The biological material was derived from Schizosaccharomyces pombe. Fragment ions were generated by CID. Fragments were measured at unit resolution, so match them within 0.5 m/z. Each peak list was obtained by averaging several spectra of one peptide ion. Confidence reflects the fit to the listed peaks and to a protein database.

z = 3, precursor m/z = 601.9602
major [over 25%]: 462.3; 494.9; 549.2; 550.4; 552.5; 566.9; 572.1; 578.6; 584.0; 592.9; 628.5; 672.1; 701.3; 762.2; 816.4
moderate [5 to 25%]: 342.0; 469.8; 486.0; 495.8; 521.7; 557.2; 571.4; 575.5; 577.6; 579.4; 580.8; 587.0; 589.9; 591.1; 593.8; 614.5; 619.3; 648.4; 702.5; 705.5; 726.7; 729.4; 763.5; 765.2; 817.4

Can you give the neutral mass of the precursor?
1802.859 Da, i.e. (m/z − 1.00728) × 3.

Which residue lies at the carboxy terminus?
The residue is arginine (R).

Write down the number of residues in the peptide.
17 amino acid residues.

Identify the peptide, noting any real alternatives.
FHFVGIDPEGGVSDATR
Probability: 99%

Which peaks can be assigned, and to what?
462.3 -> y4, 494.9 -> y10^2, 521.7 -> b9^2, 549.2 -> y5, 552.5 -> y11^2, 578.6 -> b11^2, 628.5 -> b12^2, 648.4 -> y6, 672.1 -> b13^2, 701.3 -> b6, 705.5 -> y7, 729.4 -> b14^2, 762.2 -> y8, 765.2 -> b15^2, 816.4 -> b7, 817.4 -> b7 M+1